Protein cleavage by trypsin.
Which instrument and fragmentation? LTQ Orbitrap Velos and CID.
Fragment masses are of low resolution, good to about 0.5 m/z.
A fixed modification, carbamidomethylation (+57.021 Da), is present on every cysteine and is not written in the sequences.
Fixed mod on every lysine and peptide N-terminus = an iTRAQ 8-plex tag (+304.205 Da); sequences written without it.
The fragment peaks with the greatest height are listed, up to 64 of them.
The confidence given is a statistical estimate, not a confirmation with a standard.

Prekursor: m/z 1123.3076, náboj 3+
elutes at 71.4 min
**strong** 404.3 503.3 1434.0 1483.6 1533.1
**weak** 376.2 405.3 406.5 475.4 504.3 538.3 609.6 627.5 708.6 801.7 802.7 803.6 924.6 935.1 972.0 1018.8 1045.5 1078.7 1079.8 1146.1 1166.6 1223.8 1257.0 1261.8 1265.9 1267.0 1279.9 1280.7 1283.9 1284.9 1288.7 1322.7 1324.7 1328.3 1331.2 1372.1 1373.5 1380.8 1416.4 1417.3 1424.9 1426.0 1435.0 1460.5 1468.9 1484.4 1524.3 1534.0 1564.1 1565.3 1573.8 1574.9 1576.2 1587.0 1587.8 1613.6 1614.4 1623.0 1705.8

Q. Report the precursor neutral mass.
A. The calculation (m/z − 1.00728) × 3 returns 3366.901 Da.

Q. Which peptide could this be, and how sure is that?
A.
* VVPSDLYPLVLGFLRDNQLSEVASK (prob. 99%)

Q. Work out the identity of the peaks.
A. b1 404.3, b1 iso1 405.3, a2 475.4, b2 503.3, b2 iso1 504.3, y2 538.3, y3 609.6, y4 708.6, b5 802.7, y6 924.6, b7 1078.7, y18^2 1146.1, y9-H2O 1261.8, y9 1279.9, y20^2 1283.9, b9 1288.7, b21^2 1331.2, y11-H2O 1533.1, y11-H2O iso1 1534.0